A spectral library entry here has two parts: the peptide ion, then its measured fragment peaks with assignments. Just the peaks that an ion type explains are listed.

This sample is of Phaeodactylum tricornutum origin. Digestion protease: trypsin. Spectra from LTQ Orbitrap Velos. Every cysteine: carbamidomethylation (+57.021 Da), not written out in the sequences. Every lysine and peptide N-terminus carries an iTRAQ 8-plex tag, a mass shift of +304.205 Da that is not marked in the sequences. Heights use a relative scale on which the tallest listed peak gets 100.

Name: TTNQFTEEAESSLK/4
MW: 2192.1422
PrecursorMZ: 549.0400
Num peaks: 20
102.055 15 immonium E
201.087 9 int. EA
231.098 9 int. TE
259.093 7 int. EE
282.703 12 y2++
305.209 11 cleaved tag
330.128 5 int. EEA
360.139 6 int. TEE
406.257 15 b1
451.315 100 y1
489.295 6 b2-H2O
507.302 10 b2
564.398 28 y2
621.346 13 b3
651.431 13 y3
738.464 18 y4
749.404 26 b4
896.475 13 b5
938.541 6 y6
997.520 5 b6
Reliability: 99%

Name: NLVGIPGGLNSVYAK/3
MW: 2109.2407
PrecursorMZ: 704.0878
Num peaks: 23
136.076 13 immonium Y
202.082 6 int. NS
212.103 14 int. PGG
305.209 11 cleaved tag
325.187 10 int. GIPG
419.253 12 b1
439.230 16 int. PGGLN
451.314 37 y1
522.351 34 y2
526.261 14 int. PGGLNS
532.336 19 b2
631.404 19 b3
655.375 11 y10++
685.415 71 y3
688.426 55 b4
773.515 17 a5
784.483 14 y4
801.510 100 b5
871.516 9 y5
985.556 6 y6
1012.608 14 b8
1125.693 9 b9
1309.739 6 y10
Reliability: 99%

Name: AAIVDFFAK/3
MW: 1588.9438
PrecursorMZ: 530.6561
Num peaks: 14
215.103 11 int. VD
305.211 12 cleaved tag
328.186 5 int. IVD
376.247 20 b1
447.285 69 b2
451.315 60 y1
522.353 78 y2
560.368 76 b3
659.437 14 b4
669.422 33 y3
774.464 100 b5
816.489 6 y4
921.533 27 b6
931.519 9 y5
Reliability: 99%

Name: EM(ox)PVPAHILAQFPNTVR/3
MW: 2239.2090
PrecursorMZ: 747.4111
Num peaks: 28
110.071 76 immonium H
175.119 15 y1
223.155 7 int. HI-CO
251.150 7 int. HI
305.210 8 cleaved tag
306.156 12 int. PAH
434.252 16 b1
517.290 7 b2-CH4SO
541.782 82 b7++
581.287 39 b2
586.330 28 y5
598.323 23 b8++
648.364 9 y11++
654.867 13 b9++
713.410 19 b4-CH4SO
726.077 9 p-CH4SO+++
732.407 10 y13++
733.399 26 y6
777.407 38 b4
861.459 32 y7
881.500 26 b6-CH4SO
917.502 7 a6
932.495 64 y8
945.499 42 b6
1045.578 100 y9
1158.662 38 y10
1295.722 8 y11
1463.814 25 y13
Reliability: 99%

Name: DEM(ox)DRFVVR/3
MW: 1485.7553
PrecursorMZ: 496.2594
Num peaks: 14
175.119 12 y1
274.188 2 y2
338.716 8 y5++
373.256 3 y3
396.231 2 y6++
420.237 16 b1
474.926 100 p-CH4SO+++
490.257 3 p-H2O+++
502.271 14 y8-CH4SO++
520.325 6 y4
534.269 4 y8++
549.281 6 b2
607.295 3 b7++
774.429 3 y6-NH3
Reliability: 99%